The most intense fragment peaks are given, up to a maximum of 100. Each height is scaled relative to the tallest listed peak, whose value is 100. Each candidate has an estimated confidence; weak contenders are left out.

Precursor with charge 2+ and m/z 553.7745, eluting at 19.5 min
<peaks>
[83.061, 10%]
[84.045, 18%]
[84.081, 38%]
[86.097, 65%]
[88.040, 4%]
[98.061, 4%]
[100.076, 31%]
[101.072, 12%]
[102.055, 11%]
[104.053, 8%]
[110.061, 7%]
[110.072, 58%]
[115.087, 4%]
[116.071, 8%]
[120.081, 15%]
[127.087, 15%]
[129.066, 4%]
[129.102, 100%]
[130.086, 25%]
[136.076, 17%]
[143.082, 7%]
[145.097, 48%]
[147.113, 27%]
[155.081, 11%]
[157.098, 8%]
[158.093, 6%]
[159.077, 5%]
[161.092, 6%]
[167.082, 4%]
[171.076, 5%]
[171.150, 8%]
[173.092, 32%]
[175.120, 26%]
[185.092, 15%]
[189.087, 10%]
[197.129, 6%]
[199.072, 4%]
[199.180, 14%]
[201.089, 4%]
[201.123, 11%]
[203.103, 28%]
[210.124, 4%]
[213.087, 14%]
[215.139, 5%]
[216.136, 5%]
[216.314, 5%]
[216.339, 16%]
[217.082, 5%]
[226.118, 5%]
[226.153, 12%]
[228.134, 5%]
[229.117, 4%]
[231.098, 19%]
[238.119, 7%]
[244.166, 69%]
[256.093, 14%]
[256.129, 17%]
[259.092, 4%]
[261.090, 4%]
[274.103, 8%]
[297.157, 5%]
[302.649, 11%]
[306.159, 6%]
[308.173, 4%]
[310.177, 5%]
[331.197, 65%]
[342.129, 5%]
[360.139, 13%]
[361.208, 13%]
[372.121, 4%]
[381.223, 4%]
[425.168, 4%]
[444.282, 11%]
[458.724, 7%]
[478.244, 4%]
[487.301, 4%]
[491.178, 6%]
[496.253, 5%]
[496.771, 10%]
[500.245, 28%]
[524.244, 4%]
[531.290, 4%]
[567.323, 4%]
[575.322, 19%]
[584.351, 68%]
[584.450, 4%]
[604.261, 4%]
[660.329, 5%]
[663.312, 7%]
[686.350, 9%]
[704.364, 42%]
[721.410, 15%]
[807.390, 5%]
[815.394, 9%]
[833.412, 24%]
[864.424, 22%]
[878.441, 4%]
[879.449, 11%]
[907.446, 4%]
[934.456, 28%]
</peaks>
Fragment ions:
mz,ion
84.05,immonium E-H2O
84.08,immonium K-NH3
86.10,immonium L/I
102.06,immonium E
104.05,immonium M
129.10,y1-H2O
130.09,y1-NH3
145.10,a2
147.11,y1
155.08,b2-H2O
173.09,b2
226.15,y2-H2O
244.17,y2
256.13,b3-H2O
331.20,y3
342.13,internal-TEE-H2O
360.14,internal-TEE
444.28,y4
458.72,y8-H2O²⁺
491.18,internal-TEEM
575.32,y5
686.35,y6-H2O
704.36,y6
815.39,y7-H2O
833.41,y7
934.46,y8
Suggested sequence: ATTEEMISPK - 0.99
Modified residues: none | Elemental formula: C46H79N11O18S | Precursor mass error: +1.7 ppm | Backbone bonds with an ion: 8 of 9 | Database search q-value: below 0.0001 | Protein match: Phosphatidylinositol binding clathrin assembly (EmuJ_001107500, A0A068YFF8) | Measured neutral mass: 1105.534 Da | Residues the ladder does not order: A1-T2

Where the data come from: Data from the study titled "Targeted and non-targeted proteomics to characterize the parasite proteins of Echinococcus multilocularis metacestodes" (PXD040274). Source species: Echinococcus multilocularis. Recorded for this sample: material: metacestode vesicle tissue; method: nanoLC C18, Q Exactive, data-dependent label-free. Cleaved with trypsin. The experiment used HCD for fragmentation.